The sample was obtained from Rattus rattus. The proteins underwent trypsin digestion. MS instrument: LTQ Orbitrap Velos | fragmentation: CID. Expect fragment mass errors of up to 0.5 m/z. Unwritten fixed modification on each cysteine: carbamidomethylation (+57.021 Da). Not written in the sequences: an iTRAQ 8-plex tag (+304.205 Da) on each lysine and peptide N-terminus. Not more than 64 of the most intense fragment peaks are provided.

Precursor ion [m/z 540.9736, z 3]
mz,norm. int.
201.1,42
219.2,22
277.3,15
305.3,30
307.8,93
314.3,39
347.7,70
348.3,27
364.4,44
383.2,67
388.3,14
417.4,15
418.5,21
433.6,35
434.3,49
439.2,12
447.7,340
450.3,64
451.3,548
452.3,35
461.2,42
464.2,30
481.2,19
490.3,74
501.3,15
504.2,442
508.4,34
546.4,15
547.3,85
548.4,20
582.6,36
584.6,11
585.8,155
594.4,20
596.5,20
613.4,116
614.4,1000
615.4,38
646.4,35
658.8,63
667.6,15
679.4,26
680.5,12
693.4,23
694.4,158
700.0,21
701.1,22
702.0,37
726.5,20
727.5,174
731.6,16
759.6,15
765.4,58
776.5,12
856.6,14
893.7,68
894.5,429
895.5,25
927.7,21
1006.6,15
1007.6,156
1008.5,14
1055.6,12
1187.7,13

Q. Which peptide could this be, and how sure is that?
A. EIM[Oxidation]AEIYK
Reliability: very high
Could also be: none

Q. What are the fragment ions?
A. 307.8 = y2 2+, 364.4 = y3 2+, 383.2 = b4 2+, 447.7 = b5 2+, 451.3 = y1, 452.3 = y1 iso1, 464.2 = y5 2+, 504.2 = b6 2+, 547.3 = b2, 548.4 = b2 iso1, 594.4 = y7 2+, 614.4 = y2, 615.4 = y2 iso1, 694.4 = b3, 727.5 = y3, 765.4 = b4, 894.5 = b5, 895.5 = b5 iso1, 1007.6 = b6, 1008.5 = b6 iso1, 1187.7 = y7

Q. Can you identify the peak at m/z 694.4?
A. m/z: 694.4 | Ion: b3 | Description: the first 3 residues (EIM), charge 1+

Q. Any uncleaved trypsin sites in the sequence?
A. No, none.

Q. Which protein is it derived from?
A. Cathepsin B (Ctsb, P00787, Rattus norvegicus), residues 238 to 245.

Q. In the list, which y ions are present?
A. y1, y2, y3, y5 and y7.